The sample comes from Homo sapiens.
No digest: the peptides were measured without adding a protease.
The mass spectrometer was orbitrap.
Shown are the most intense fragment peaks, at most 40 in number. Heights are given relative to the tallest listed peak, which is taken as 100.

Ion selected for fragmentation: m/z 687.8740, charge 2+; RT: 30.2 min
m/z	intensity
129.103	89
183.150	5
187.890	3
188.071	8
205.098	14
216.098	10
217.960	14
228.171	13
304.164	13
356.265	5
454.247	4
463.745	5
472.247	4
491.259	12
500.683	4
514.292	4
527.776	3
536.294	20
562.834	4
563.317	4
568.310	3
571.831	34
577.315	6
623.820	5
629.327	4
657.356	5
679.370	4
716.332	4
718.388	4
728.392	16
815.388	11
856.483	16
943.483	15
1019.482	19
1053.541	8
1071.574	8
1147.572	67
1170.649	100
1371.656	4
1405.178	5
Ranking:
#1 KVKGEDAKSQVW [firm]
Calculated mass: 1373.7303 Da | Precursor mass error: +2.3 ppm | Matched intensity: 57% | Bonds covered: 8 of 11 | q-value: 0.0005 | Protein match: Polypeptide N-acetylgalactosaminyltransferase 14 (GALNT14, Q96FL9) | Protein's organism: Homo sapiens | Residues the ladder does not order: G4-D6, S9-Q10
Explained peaks:
- y1, 205.10
- y2, 304.16
- y6, 718.39
- y9, 1019.48
- y10, 1147.57
- y11^2+, 623.82
- b2, 228.17
- b3, 356.27
- b6, 657.36
- b7, 728.39
- b8, 856.48
- b10, 1071.57
- b10^2+, 536.29
- b11, 1170.65
- b9-NH3^2+, 463.75
- b10-NH3^2+, 527.78
- b11-NH3^2+, 577.32
- internal SQ, 216.10